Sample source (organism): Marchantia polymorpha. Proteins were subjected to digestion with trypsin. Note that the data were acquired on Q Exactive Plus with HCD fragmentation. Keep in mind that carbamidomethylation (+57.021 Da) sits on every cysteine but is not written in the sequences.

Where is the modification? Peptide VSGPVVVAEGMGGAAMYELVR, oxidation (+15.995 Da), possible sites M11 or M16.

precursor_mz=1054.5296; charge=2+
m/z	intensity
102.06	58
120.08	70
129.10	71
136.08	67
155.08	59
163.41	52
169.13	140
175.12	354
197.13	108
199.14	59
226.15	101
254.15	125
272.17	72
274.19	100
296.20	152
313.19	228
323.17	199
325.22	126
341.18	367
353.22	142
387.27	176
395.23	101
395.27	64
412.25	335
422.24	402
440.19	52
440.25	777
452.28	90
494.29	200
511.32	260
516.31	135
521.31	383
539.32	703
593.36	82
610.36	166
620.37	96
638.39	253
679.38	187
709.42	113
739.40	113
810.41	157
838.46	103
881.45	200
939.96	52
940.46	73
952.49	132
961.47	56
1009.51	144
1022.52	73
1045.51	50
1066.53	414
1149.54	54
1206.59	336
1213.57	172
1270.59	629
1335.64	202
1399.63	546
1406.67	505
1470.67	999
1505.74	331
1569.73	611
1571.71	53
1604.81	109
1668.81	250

The site is M11: VSGPVVVAEGM[Oxidation]GGAAMYELVR. The fragment evidence, y6 at 810.41, y7 at 881.45 and y10 at 1066.53, agrees with M11 but not with M16.

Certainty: very strong
Matched peaks:
* 175.12 = y1
* 274.19 = y2
* 387.27 = y3
* 516.31 = y4
* 679.38 = y5
* 810.41 = y6
* 881.45 = y7
* 952.49 = y8
* 1009.51 = y9
* 1066.53 = y10
* 1213.57 = y11
* 1270.59 = y12
* 1399.63 = y13
* 1470.67 = y14
* 1569.73 = y15
* 1668.81 = y16
* 961.47 = y19^2
* 341.18 = b4
* 440.25 = b5
* 539.32 = b6
* 638.39 = b7
* 709.42 = b8
* 838.46 = b9
* 1206.59 = y12-CH4SO
* 1335.64 = y13-CH4SO
* 1406.67 = y14-CH4SO
* 1505.74 = y15-CH4SO
* 1604.81 = y16-CH4SO
* 323.17 = b4-H2O
* 422.24 = b5-H2O
* 521.31 = b6-H2O
* 620.37 = b7-H2O
* 313.19 = a4
* 412.25 = a5
* 511.32 = a6
* 155.08 = internal-GP
* 169.13 = internal-PV-CO
* 197.13 = internal-PV
* 199.14 = internal-VV
* 254.15 = internal-GPV
* 296.20 = internal-PVV
* 353.22 = internal-GPVV
* 395.27 = internal-PVVV
* 102.06 = immonium E
* 136.08 = immonium Y